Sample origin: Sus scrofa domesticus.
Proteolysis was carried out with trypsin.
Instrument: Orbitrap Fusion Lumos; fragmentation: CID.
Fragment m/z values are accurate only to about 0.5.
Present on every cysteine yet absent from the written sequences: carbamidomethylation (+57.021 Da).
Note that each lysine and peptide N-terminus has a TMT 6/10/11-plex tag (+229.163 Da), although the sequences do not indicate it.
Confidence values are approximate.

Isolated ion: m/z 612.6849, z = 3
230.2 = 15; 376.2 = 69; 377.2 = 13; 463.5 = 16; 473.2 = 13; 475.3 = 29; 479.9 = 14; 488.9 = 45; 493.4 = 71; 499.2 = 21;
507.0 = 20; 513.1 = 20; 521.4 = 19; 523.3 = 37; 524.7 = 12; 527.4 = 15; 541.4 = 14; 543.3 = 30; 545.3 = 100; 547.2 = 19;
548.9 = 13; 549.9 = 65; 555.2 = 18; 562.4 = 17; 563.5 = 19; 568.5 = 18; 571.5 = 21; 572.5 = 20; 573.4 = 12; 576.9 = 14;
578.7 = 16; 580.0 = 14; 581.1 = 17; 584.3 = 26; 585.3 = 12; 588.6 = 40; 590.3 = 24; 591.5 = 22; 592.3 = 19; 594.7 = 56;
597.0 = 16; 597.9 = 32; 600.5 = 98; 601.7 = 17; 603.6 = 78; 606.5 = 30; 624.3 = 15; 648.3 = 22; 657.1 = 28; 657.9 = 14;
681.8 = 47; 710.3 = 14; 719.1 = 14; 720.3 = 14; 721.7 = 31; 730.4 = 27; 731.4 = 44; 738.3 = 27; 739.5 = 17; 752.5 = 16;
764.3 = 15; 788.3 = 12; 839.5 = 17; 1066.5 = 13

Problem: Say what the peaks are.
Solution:
y1 +K	376.2
y2 +F	523.3
y3 +T	624.3
y4 +N	738.3
b4	710.3
b6^2 +FQ	493.4
b7^2 +L	549.9
b10^2 +NTF	731.4
y4-H2O	720.3
b8-H2O^2	597.9
y1 13C	377.2
y4 13C	739.5

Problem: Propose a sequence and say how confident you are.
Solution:
1. LHTEFQLNTFK	very strong, 99%